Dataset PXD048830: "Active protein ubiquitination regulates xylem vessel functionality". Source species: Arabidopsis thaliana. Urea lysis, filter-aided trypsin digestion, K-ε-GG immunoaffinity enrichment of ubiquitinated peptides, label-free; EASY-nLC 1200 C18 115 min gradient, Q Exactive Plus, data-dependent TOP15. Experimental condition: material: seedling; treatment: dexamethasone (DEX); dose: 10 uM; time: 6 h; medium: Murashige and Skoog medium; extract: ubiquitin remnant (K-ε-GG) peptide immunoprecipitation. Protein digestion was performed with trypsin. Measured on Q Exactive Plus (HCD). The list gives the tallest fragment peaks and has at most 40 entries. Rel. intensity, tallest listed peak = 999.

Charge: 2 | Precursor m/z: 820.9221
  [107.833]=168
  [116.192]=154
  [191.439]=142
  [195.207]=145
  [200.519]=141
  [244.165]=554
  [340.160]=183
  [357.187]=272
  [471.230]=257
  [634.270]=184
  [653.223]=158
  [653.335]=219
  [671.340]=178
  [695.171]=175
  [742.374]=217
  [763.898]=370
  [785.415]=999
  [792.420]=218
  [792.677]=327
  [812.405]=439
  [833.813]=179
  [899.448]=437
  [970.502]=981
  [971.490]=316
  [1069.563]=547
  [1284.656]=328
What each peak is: 244.17 (y2 +PK) | 785.42 (y7) | 899.45 (y8 +N) | 970.50 (y9 +A) | 1069.56 (y10 +V) | 1284.66 (y12 +NT) | 357.19 (b2 +K[GG]N) | 471.23 (b3 +N) | 671.34 (b5 +TV) | 742.37 (b6 +A) | 340.16 (b2-NH3) | 653.34 (b5-H2O) | 812.41 (precursor-NH3(2+))
Leading candidate: K[GG]NNTVANPTSQQPK (0.99)
Elemental formula: C67H113N23O25 | Monoisotopic mass: 1639.8278 Da | Backbone bonds with an ion: 7 of 13 | Neutral mass: 1639.830 Da | Order not shown by the fragments: K1-N2, P8-Q12, P13-K14